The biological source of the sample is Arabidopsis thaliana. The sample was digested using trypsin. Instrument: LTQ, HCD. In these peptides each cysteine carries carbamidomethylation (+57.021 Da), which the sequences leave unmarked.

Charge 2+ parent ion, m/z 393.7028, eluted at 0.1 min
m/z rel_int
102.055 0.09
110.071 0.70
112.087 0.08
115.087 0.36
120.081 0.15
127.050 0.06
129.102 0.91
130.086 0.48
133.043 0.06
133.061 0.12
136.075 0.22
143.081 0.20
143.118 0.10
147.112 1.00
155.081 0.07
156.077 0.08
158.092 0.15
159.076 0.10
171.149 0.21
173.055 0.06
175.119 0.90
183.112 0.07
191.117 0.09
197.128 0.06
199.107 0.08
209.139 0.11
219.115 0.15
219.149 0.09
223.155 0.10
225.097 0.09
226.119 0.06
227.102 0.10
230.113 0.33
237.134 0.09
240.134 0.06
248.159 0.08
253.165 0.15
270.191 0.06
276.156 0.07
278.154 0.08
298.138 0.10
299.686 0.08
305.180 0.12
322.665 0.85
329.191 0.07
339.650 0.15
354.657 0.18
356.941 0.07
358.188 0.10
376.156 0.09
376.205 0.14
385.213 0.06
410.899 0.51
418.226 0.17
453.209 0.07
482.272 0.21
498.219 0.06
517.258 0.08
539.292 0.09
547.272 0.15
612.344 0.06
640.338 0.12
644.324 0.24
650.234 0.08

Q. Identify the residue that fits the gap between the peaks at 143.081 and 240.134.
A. Subtraction gives 97.053, which matches the residue mass of proline (P) (97.053).

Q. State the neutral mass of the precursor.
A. 785.391 Da, from (m/z − 1.00728) × 2.

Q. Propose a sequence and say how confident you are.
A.
1) AAPEAAEK - 99%

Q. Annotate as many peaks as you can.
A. E immonium 102.055; a2 115.087; y1-H2O 129.102; y1-NH3 130.086; b2 143.081; y1 147.112; b3 240.134; y2 276.156; internal APE 298.138; y6++ 322.665; y7++ 358.188; y4 418.226; internal PEAAE 498.219; y5 547.272; y6 644.324

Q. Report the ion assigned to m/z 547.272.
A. m/z 547.272 is identified as y5, representing the last 5 residues (EAAEK), charge 1+.

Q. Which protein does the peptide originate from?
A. Acetyl-coenzyme A carboxylase carboxyl transferase subunit alpha, chloroplastic (CAC3, Q9LD43), residues 332 to 339; number of other genes with the same peptide: 1.